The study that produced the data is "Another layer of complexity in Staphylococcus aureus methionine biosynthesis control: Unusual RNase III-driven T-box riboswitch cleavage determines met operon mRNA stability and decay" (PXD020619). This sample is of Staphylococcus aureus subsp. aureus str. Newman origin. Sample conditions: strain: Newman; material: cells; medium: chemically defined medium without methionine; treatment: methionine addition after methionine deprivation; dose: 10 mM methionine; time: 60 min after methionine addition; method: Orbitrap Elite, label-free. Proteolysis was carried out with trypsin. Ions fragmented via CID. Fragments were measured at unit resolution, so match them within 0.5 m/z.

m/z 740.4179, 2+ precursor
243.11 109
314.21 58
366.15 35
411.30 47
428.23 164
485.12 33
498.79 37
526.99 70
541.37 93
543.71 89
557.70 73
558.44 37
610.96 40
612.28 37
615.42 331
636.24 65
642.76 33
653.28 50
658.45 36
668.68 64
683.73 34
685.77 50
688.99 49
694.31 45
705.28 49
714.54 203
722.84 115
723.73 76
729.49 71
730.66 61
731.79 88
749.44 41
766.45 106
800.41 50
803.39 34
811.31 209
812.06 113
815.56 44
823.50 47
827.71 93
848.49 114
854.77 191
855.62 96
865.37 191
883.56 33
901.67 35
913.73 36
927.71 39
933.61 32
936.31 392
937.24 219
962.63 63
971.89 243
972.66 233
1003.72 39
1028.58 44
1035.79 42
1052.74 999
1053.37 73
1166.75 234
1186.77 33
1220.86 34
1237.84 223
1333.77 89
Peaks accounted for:
| m/z | ion |
|---|---|
| 615.42 | y5 |
| 714.54 | y6 +V |
| 827.71 | y7 +L |
| 1052.74 | y9 +PQ |
| 526.99 | y9²⁺ |
| 1166.75 | y10 +N |
| 1237.84 | y11 +A |
| 243.11 | b2 +(+57.02)-GQ |
| 314.21 | b3 +A |
| 428.23 | b4 +N |
| 653.28 | b6 +PQ |
| 766.45 | b7 +L |
| 865.37 | b8 +V |
| 1333.77 | b12 |
| 411.30 | b4-NH3 |
| 636.24 | b6-NH3 |
| 749.44 | b7-NH3 |
| 848.49 | b8-NH3 |
| 962.63 | b9-NH3 |
| 731.79 | precursor-H2O²⁺ |
Peptide: (+57.02)-GQANPQLVNQLLK (0.80)
Measured neutral mass: 1478.821 Da